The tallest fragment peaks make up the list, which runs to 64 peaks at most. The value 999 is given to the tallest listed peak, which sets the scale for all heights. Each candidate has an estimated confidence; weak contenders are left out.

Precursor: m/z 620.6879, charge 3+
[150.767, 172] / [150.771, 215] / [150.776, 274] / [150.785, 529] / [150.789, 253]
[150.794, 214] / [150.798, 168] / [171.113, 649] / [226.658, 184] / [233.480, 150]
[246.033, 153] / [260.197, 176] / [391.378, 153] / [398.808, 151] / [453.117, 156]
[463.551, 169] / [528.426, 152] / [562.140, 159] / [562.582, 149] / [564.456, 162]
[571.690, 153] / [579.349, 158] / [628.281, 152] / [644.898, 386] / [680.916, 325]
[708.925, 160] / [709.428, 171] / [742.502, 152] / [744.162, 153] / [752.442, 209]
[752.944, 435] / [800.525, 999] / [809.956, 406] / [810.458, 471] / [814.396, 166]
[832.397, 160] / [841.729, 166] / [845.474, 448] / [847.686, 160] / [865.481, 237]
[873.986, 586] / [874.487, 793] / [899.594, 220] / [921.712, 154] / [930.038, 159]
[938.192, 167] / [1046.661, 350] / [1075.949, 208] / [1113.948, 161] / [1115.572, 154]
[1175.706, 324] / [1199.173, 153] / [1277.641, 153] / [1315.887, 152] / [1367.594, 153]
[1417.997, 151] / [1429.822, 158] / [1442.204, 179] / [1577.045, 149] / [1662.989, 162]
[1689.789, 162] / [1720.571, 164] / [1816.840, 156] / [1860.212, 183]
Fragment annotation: 260.197 = y2+ +IK, 800.525 = y7+, 899.594 = y8+ +V, 1046.661 = y9+ +F, 1175.706 = y10+ +E, 644.898 = y11++ +L, 708.925 = y13++ +GA, 752.442 = y14++ +S, 809.956 = y15++ +D, 845.474 = y16++ +A, 873.986 = y17++ +G, 171.113 = b2+ +LG, 814.396 = b9+, 579.349 = y10-H2O++, 865.481 = y17-NH3++, 709.428 = y13++ isotope, 810.458 = y15++ isotope, 874.487 = y17++ isotope
Candidate sequences:
1) LGADSGALEFVPKTLTIK: almost certain
PTMs: none | Chemical formula: C85H142N20O26 | Precursor mass error: +0.8 ppm | Share of listed intensity explained: 45% | Protein match: Plastocyanin, chloroplastic (PETE, P18068) | Species: Chlamydomonas reinhardtii | Precursor neutral mass: 1859.042 Da

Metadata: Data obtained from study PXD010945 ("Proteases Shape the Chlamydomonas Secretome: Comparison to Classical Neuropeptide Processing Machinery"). Organism: Chlamydomonas reinhardtii. The digesting enzyme was trypsin. Measured on Orbitrap Fusion.